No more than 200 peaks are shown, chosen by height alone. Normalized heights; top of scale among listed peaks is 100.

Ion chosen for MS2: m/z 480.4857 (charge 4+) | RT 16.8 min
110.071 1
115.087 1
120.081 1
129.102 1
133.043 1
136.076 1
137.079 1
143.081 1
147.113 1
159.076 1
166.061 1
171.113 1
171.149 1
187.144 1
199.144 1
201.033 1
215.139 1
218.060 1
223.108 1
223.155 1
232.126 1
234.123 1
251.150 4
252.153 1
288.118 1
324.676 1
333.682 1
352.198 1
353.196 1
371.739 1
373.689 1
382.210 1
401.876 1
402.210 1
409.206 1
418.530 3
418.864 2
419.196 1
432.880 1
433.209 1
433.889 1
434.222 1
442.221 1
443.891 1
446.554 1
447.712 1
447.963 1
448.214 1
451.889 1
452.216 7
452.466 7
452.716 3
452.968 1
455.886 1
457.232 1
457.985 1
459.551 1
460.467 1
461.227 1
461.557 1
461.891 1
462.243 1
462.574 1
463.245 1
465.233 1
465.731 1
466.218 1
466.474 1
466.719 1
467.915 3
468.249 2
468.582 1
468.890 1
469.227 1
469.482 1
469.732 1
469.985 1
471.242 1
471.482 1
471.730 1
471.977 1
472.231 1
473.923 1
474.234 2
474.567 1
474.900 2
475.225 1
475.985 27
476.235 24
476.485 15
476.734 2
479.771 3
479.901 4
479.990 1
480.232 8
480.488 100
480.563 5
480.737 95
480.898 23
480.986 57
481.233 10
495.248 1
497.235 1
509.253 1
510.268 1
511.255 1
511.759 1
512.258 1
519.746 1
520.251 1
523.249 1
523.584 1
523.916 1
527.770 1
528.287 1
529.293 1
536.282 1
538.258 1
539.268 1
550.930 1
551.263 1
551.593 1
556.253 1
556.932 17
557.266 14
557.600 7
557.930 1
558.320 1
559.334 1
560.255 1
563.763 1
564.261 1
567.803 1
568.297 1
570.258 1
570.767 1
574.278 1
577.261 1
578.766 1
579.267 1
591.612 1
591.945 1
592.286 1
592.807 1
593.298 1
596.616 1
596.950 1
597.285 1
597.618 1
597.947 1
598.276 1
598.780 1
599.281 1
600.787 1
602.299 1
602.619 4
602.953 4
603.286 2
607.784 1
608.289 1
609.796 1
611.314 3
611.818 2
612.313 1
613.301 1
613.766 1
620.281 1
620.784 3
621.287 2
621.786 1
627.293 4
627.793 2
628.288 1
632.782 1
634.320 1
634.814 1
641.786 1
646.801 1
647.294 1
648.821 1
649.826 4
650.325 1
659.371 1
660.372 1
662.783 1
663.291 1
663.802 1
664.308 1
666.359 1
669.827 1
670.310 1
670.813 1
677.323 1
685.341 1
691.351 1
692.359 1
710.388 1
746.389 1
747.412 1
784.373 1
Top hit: IHTGEKPYQC(+57.02)IEC(+57.02)RK (confidence 0.99)
Modifications: carbamidomethylation on C10 and carbamidomethylation on C13
Chemical formula: C81H131N25O25S2
Precursor error: -2.7 ppm
Explained intensity: 78%
Stretches of unproven order: G4-E5, C13-R14
Peak identities:
ion	m/z
y1	147.11
y3^2	232.13
y4	592.29
y6^2	433.21
y7^2	497.24
y8^2	578.77
y9^2	627.29
y9^3	418.53
y10^3	461.23
y12^2	784.37
y12^3	523.25
y13^3	556.93
y14^3	602.62
y14^4	452.22
b2	251.15
b3	352.20
b5	538.26
b6	666.36
b6^2	333.68
b7^2	382.21
b9^2	527.77
b10^2	607.78
b14^3	591.61
y1-18	129.10
y4-18	574.28
y8-17^2	570.26
b5-18	520.25
b6-18^2	324.68
b7-17	746.39
a2	223.16
a5	510.27
precursor-18^4	475.99
precursor-17^4	476.24
precursor^4	480.49
int(TG)	159.08
int(TGE)	288.12
H immonium	110.07
C(cam) immonium	133.04
Y immonium	136.08
Y immonium isotope	137.08
b2 isotope	252.15
y9^3 isotope	418.86
y9^3 2nd isotope	419.20
y14^4 isotope	452.47
y14^4 2nd isotope	452.72
y14^4 3rd isotope	452.97
y10^3 isotope	461.56
y10^3 2nd isotope	461.89
precursor-17^4 isotope	476.49
precursor-17^4 2nd isotope	476.73
precursor^4 isotope	480.74
precursor^4 2nd isotope	480.99
precursor^4 3rd isotope	481.23
y12^3 isotope	523.58
y12^3 2nd isotope	523.92
y13^3 isotope	557.27
y13^3 2nd isotope	557.60
y13^3 3rd isotope	557.93
y8^2 isotope	579.27
b14^3 isotope	591.95
y14^3 isotope	602.95
y14^3 2nd isotope	603.29
b10^2 isotope	608.29
y9^2 isotope	627.79

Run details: The peptide ions were fragmented by HCD. Sample: chemically synthesised peptides.